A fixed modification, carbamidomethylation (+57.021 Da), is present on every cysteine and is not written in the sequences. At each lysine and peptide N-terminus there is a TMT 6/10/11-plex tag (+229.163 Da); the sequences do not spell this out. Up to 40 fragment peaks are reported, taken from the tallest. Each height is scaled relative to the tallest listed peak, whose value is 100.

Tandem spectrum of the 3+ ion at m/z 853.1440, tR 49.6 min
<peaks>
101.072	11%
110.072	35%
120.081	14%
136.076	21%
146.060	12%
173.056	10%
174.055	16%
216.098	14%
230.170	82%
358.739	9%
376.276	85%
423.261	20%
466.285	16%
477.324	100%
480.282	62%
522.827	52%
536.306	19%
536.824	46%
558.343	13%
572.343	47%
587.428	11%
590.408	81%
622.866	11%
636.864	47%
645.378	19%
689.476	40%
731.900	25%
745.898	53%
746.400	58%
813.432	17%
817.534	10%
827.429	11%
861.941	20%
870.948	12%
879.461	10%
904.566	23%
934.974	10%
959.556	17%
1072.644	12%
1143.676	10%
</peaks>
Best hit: KEENLAEW(diox)YSQVITK [90%]
Modifications: dioxidation on W8 | Molecular formula: C107[13C]12H188N23[15N]3O35 | Bond coverage: 14 of 14 | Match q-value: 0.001 | From protein: Bifunctional glutamate/proline--tRNA ligase (Eprs1, Q8CGC7) | Location: 1020-1034 | Taxon: Mus musculus | Measured neutral mass: 2556.410 Da
What each peak is:
<peaks>
101.072	11% [imm Q]
110.072	35% [n/a]
120.081	14% [n/a]
136.076	21% [imm Y]
146.060	12% [n/a]
173.056	10% [n/a]
174.055	16% [n/a]
216.098	14% [internal SQ]
230.170	82% [whole tag]
358.739	9% [b2^2+]
376.276	85% [y1]
423.261	20% [b3^2+]
466.285	16% [n/a]
477.324	100% [y2]
480.282	62% [b4^2+]
522.827	52% [n/a]
536.306	19% [n/a]
536.824	46% [b5^2+]
558.343	13% [n/a]
572.343	47% [b6^2+]
587.428	11% [b1]
590.408	81% [y3]
622.866	11% [n/a]
636.864	47% [b7^2+]
645.378	19% [n/a]
689.476	40% [y4]
731.900	25% [n/a]
745.898	53% [b8^2+]
746.400	58% [b8^2+ iso1]
813.432	17% [n/a]
817.534	10% [y5]
827.429	11% [b9^2+]
861.941	20% [b10-H2O^2+]
870.948	12% [b10^2+]
879.461	10% [n/a]
904.566	23% [y6]
934.974	10% [b11^2+]
959.556	17% [b4]
1072.644	12% [b5]
1143.676	10% [b6]
</peaks>

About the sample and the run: In terms of species, the sample is from Mus musculus. Sample details: strain: C57BL/6 background; material: tibialis anterior muscle; health: mixed: healthy and Duchenne muscular dystrophy models; multiplexed genotypes: wild type, mdx, mdx52 (3 mice each); fraction: IEF fraction 66. Peptides were produced with trypsin as the protease. Which instrument and fragmentation? Q Exactive and HCD.